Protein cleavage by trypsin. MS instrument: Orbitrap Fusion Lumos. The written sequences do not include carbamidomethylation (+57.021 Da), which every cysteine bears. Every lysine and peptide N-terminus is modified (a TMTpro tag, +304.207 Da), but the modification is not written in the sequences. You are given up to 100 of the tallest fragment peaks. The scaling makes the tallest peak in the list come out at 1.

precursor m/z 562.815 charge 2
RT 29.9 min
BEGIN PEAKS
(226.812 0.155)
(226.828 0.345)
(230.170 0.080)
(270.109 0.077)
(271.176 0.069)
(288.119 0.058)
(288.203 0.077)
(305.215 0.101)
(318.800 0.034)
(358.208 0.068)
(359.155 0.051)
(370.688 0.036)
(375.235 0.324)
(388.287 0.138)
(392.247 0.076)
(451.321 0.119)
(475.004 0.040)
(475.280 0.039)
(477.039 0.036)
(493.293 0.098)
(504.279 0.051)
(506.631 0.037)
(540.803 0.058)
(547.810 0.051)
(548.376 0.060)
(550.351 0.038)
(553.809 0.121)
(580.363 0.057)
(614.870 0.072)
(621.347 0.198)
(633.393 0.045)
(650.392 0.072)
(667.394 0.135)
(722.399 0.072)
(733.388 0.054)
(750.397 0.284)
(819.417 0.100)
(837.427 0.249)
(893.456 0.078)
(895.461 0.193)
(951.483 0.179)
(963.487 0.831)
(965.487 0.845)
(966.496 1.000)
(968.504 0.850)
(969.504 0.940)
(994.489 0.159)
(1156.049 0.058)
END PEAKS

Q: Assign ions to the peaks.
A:
288.203: y2 +LR
375.235: y3 +S
504.279: y4 +E
733.388: y6 +TQ
392.247: b1 +S
493.293: b2 +T
621.347: b3 +Q
750.397: b4 +E
837.427: b5 +S
271.176: y2-NH3
358.208: y3-NH3
475.280: b2-H2O
819.417: b5-H2O
722.399: a4
553.809: precursor-H2O 2+
359.155: int(TQE)
305.215: intact tag

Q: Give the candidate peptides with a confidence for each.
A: STQESLR (very high)

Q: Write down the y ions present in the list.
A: y2, y3, y4 and y6.

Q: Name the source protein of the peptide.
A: Glutamate--tRNA ligase (gltX, Q6MKR6), residues 55 to 61.